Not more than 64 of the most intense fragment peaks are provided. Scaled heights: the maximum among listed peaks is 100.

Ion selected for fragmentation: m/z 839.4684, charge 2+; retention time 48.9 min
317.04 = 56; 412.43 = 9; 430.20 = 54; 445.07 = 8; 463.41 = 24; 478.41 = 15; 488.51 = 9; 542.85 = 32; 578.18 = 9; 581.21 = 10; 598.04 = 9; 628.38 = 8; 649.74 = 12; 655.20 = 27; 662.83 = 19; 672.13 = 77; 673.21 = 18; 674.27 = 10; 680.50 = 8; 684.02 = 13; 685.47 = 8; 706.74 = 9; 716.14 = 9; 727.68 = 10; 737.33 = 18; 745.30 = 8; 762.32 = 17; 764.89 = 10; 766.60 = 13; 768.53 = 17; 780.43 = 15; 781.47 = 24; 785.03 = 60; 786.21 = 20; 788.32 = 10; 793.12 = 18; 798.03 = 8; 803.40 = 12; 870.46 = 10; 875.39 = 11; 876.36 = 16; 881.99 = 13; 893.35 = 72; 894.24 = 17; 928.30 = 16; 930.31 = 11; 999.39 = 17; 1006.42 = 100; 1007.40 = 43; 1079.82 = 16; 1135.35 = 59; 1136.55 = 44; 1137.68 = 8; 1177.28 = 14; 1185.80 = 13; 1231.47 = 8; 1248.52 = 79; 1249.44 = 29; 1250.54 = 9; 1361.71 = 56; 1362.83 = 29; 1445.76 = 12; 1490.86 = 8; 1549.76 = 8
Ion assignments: 578.18 [y5]; 780.43 [y7 +TT]; 893.35 [y8 +I]; 1006.42 [y9 +I]; 1135.35 [y10 +E]; 1248.52 [y11 +L]; 1361.71 [y12 +L]; 745.30 [y13(2+) +Q]; 317.04 [b2 +[Carbamidomethyl]-MQ]; 430.20 [b3 +L]; 672.13 [b5 +LE]; 785.03 [b6 +I]; 999.39 [b8 +IT]; 445.07 [y4-H2O]; 762.32 [y7-H2O]; 875.39 [y8-H2O]; 876.36 [y8-NH3]; 1231.47 [y11-NH3]; 655.20 [b5-NH3]; 673.21 [b5 isotope]; 786.21 [b6 isotope]; 894.24 [y8 isotope]; 1007.40 [y9 isotope]; 1249.44 [y11 isotope]; 1362.83 [y12 isotope]
Call: [Carbamidomethyl]-MQLLEIITTDKTSK
Confidence in the match: moderate
Competing matches: M[Carbamidomethyl]QLLEIITTDKTSK, very low
Localization is not certain.
From protein: Trifunctional enzyme subunit alpha, mitochondrial (Hadha, Q8BMS1)

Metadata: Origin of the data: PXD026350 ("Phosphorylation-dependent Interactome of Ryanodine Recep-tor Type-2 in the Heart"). Organism(s): Mus musculus. Sample conditions: material: heart ventricle lysate. Proteins were subjected to digestion with trypsin. The measurements used LTQ Orbitrap Discovery as the mass spectrometer and CID for fragmentation. Fragment masses are of low resolution, good to about 0.5 m/z.